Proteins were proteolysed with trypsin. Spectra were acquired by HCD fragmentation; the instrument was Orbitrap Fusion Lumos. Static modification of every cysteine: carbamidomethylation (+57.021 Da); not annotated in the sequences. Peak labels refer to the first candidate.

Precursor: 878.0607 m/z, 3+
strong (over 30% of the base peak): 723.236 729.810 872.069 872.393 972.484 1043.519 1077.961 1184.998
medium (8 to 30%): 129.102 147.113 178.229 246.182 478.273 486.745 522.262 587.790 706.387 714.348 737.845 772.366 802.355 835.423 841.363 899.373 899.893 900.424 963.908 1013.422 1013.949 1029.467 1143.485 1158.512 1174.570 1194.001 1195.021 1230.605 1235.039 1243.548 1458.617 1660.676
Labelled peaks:
m/z 147.113: y1
m/z 246.182: y2
m/z 478.273: y4
m/z 706.387: y6
m/z 835.423: y7
m/z 972.484: y8
m/z 486.745: y8^2
m/z 1043.519: y9
m/z 522.262: y9^2
m/z 1174.570: y10
m/z 587.790: y10^2
m/z 737.845: y13^2
m/z 802.355: y14^2
m/z 772.366: b7
m/z 900.424: b8
m/z 1029.467: b9
m/z 1158.512: b10
m/z 1458.617: b13
m/z 729.810: b13^2
m/z 1660.676: b15
m/z 899.373: b16^2
m/z 963.908: b17^2
m/z 1013.422: b18^2
m/z 1077.961: b19^2
m/z 1143.485: b20^2
m/z 1194.001: b21^2
m/z 1243.548: b22^2
m/z 1184.998: b21-H2O^2
m/z 1235.039: b22-NH3^2
m/z 129.102: a2
m/z 872.069: prec-H2O^3
m/z 872.393: prec-NH3^3
Peptide candidates:
1. VGDRNTEQEEGNEMAHEVEMTVK, very high, 99%
Formula: C105H170N32O43S2 | Monoisotopic mass: 2631.1541 Da | Precursor mass error: +2.3 ppm | Bonds covered: 14 of 22 | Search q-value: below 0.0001 | Neutral mass: 2631.160 Da | Stretches of unproven order: V1-E7, G11-E13